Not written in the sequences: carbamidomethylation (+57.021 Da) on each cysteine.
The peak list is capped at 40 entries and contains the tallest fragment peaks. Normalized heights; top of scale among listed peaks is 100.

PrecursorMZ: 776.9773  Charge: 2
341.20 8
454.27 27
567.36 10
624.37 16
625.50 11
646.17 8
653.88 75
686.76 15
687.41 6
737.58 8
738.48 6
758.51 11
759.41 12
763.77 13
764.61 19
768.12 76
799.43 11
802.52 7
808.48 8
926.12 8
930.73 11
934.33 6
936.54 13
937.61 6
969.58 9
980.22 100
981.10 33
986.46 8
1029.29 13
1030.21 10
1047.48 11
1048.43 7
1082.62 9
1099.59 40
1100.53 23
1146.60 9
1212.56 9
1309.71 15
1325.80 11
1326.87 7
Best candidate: QVLIYQALGLPLPK [firm]
Modifications: none; Elemental formula: C75H125N17O18; Theoretical neutral mass: 1551.9389 Da; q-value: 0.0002; Source protein: glutamate--tRNA ligase (KP509_05G077500, A0A8T2UUV4); Location: 308-321
Annotation:
- b3, 341.20
- y4 or b4, 454.27
- y5, 567.36
- y6, 624.37
- y7, 737.58
- precursor-18^2, 768.12
- b7-17, 799.43
- y8, 808.48
- y9, 936.54
- y9+i, 937.61
- b9-17, 969.58
- b9, 986.46
- b10-17 or y10-17, 1082.62
- y10, 1099.59
- y10+i, 1100.53
- y11, 1212.56
- b12, 1309.71
- y12, 1325.80
- y12+i, 1326.87

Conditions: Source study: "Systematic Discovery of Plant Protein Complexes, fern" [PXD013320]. Source species: Ceratopteris richardii. The sample was digested using trypsin. Spectrometer: Orbitrap Fusion. Fragment tolerance: 0.5 m/z.